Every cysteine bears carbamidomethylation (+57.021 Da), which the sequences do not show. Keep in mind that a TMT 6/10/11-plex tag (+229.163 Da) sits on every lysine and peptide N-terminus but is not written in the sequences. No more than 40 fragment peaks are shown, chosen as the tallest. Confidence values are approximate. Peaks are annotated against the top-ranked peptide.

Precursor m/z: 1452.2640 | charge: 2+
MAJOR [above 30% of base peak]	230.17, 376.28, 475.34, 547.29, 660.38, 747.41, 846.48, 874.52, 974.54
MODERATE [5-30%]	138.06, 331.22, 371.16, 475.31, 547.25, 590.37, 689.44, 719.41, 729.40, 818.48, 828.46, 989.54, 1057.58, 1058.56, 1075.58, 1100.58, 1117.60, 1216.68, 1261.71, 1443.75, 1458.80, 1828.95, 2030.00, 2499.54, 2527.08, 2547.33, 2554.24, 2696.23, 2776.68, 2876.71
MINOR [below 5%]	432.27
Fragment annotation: 376.28 is y1 | 475.34 is y2 | 590.37 is y3 | 689.44 is y4 | 874.52 is y6 | 989.54 is y7 | 1117.60 is y8 | 1216.68 is y9 | 1458.80 is y11 | 1828.95 is y15 | 331.22 is b1 | 432.27 is b2 | 547.29 is b3 | 660.38 is b4 | 747.41 is b5 | 846.48 is b6 | 974.54 is b7 | 1075.58 is b8 | 2030.00 is b17 | 1100.58 is y8-NH3 | 729.40 is b5-H2O | 828.46 is b6-H2O | 1057.58 is b8-H2O | 1058.56 is b8-NH3 | 719.41 is a5 | 818.48 is a6 | 1443.75 is p-NH3++ | 371.16 is int(PSAD) | 230.17 is whole tag
Peptide: TTDLSVQTPSADLEVQDGQVDVK, secure, 99%
PTMs: only the fixed ones; Precursor error: -1.5 ppm; Backbone bonds with an ion: 17 of 22; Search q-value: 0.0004; Stretches of unproven order: P9-D12, L13-E14, G18-Q19

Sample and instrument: The sample derives from Homo sapiens. Digest: trypsin. Instrument used: Q Exactive. Fragmentation used: HCD.